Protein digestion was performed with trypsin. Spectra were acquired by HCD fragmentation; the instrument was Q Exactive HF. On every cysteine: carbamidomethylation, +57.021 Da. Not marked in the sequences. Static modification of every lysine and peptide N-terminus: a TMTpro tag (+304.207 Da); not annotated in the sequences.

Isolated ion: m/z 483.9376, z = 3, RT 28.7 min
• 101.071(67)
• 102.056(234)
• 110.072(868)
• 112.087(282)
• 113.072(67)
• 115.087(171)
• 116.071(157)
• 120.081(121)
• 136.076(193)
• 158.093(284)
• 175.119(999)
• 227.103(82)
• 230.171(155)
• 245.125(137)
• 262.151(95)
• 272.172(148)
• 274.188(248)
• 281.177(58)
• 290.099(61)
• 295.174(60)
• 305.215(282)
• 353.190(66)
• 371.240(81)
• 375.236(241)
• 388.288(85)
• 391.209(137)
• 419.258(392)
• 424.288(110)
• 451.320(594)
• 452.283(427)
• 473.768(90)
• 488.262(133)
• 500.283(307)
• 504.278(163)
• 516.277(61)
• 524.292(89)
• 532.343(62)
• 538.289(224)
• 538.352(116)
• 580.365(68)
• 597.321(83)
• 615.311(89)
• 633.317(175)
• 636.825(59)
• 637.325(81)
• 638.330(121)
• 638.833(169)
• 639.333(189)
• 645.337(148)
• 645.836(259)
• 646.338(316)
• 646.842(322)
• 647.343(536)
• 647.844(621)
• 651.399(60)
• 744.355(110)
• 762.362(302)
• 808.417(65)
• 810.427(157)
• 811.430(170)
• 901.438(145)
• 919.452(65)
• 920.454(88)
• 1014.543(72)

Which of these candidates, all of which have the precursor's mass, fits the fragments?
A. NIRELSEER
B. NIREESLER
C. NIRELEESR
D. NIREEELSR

Final answer: D, NIREEELSR. b and y ions matched: 6 for A, 8 for B, 7 for C and 11 for D.

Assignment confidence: 0.99
Matched peaks: y(1) = 175.119 | y(2) = 262.151 | y(3) = 375.236 | y(4) = 504.278 | y(5) = 633.317 | y(6) = 762.362 | y(8)++ = 516.277 | b(1) = 419.258 | b(2) = 532.343 | b(5)++ = 473.768 | b(6)++ = 538.289 | y(1)-NH3 = 158.093 | y(2)-NH3 = 245.125 | y(5)-H2O = 615.311 | y(6)-H2O = 744.355 | y(7)-NH3 = 901.438 | imm. E = 102.056 | imm. R-NH3 = 112.087 | whole tag = 305.215